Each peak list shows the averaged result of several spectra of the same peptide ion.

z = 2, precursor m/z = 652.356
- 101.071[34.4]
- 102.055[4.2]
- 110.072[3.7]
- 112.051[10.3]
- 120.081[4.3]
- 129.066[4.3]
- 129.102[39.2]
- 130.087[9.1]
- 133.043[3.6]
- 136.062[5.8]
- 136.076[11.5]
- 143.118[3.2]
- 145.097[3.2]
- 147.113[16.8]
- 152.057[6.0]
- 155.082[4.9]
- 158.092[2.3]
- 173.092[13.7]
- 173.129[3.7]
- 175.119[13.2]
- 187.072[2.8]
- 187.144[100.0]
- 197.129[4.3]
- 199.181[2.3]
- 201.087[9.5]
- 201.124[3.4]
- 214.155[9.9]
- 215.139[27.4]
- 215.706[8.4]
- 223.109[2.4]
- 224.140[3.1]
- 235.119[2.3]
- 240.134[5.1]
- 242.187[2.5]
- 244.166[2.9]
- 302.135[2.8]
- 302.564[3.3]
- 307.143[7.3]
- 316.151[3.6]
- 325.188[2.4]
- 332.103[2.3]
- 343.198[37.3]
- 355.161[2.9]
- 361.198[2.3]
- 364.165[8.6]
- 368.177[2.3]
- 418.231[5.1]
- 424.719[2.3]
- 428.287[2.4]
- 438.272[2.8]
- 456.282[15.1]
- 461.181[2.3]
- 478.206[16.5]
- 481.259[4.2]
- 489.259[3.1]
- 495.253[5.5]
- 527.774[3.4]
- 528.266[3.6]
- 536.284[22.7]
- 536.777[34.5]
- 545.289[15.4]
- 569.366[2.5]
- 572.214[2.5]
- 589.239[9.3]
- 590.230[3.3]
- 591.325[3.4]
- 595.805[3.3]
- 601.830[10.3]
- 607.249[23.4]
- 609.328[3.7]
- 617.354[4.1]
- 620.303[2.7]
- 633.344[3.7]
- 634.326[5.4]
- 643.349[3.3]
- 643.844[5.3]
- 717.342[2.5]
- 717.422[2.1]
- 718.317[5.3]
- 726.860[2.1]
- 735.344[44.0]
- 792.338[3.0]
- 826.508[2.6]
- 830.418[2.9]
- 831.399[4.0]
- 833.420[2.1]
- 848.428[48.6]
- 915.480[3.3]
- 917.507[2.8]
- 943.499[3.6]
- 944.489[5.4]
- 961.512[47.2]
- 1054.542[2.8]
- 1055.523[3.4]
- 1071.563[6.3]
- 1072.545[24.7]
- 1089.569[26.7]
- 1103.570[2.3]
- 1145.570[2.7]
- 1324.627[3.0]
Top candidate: TLQLIKENGC(cam)K
Confidence: 99%
PTMs: carbamidomethylation on C10; Calculated monoisotopic mass: 1302.6966 Da; Residues the ladder does not order: none
Peak labels: 101.071 (Imm-Q), 102.055 (Imm-E), 129.102 (y1-H2O), 130.087 (y1-NH3), 133.043 (Imm-C(cam)), 147.113 (y1), 187.144 (a2), 197.129 (b2-H2O), 215.139 (b2), 242.187 (int IK), 307.143 (y2), 325.188 (b3-H2O), 332.103 (int NGC(cam)), 343.198 (b3), 364.165 (y3), 368.177 (y6 2+), 424.719 (y7 2+), 428.287 (a4), 438.272 (b4-H2O), 456.282 (b4), 461.181 (y4-NH3), 478.206 (y4), 481.259 (y8 2+), 536.284 (y9-H2O 2+), 536.777 (y9-NH3 2+), 545.289 (y9 2+), 569.366 (b5), 589.239 (y5-H2O), 601.830 (y10 2+), 607.249 (y5), 643.349 (precursor-H2O 2+), 643.844 (precursor-NH3 2+), 718.317 (y6-NH3), 735.344 (y6), 826.508 (b7), 830.418 (y7-H2O), 831.399 (y7-NH3), 848.428 (y7), 943.499 (y8-H2O), 944.489 (y8-NH3), 961.512 (y8), 1071.563 (y9-H2O), 1072.545 (y9-NH3), 1089.569 (y9)

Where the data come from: The material is from Escherichia coli. Peptides were fragmented with HCD.